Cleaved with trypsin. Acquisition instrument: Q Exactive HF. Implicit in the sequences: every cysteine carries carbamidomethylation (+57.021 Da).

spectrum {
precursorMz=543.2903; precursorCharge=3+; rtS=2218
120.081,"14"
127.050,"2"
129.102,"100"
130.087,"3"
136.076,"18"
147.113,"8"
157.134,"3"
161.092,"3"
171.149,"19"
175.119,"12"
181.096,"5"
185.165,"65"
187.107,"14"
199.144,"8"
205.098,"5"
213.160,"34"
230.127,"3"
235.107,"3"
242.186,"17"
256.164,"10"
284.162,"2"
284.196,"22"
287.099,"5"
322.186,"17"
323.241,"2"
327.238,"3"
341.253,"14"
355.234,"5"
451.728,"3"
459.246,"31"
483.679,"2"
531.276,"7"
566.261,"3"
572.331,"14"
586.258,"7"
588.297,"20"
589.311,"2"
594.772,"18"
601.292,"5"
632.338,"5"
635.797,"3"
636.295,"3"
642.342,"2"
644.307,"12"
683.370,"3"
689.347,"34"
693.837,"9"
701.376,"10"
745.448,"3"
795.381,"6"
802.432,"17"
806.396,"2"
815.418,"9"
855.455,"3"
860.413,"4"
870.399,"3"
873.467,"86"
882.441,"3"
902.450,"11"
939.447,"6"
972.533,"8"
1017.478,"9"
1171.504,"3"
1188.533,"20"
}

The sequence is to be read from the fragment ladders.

Precursor m/z 543.2903 at 3+ works out to 1626.849 Da neutral mass.

From the C-terminus, the y series, with water plus one proton (19.018) as its origin:
y1 175.119: +156.101 = R
y2 322.186: +147.067 = F
y3 459.246: +137.060 = H
y4 572.331: +113.085 = L/I
y5 701.376: +129.045 = E
y6 815.418: +114.042 = N
y7 902.450: +87.032 = S
y8 1017.478: +115.028 = D
y10 1188.533: +171.055 = a gap, perhaps G + N
MH+ exceeds the last y ion by 439.32, corresponding to a gap, not read here

The b-ion series, read from the N-terminus, with a start of 1.007 (one proton):
b2 242.186: +241.179 = a gap, perhaps K + L/I
b3 341.253: +99.067 = V

Between the cleavages of b 341.253 and y 1188.533, by the precursor mass: 99.08 = V

What the steps support is [241.179 Da]VV[171.055 Da]DSNELHFR; they leave the rest open. L stands for leucine or isoleucine, which have the same mass.

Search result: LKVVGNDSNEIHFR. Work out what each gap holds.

241.179 = LK (calculated 241.179)
171.055 = GN (calculated 171.064)
Calculated mass 1626.848 Da; observed 1626.849 Da.

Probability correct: 99%
Peak identities: 120.081 Imm-F, 175.119 y1, 230.127 y3^2, 242.186 b2, 256.164 int(VVG), 287.099 int(GND), 322.186 y2, 323.241 b3-H2O, 327.238 int(KVV), 341.253 b3, 451.728 y7^2, 459.246 y3, 566.261 y9^2, 572.331 y4, 586.258 y10-NH3^2, 594.772 y10^2, 635.797 y11-NH3^2, 636.295 y11-NH3^2 M+1, 644.307 y11^2, 683.370 y5-H2O, 693.837 y12^2, 701.376 y5, 815.418 y6, 902.450 y7, 1017.478 y8, 1171.504 y10-NH3, 1188.533 y10
Further peaks fit a co-eluting peptide: IVALTGPEASK (2+, m/z 543.31): 147.113 y1, 213.160 b2, 284.196 b3, 531.276 y5, 588.297 y6, 689.347 y7, 802.432 y8, 873.467 y9, 972.533 y10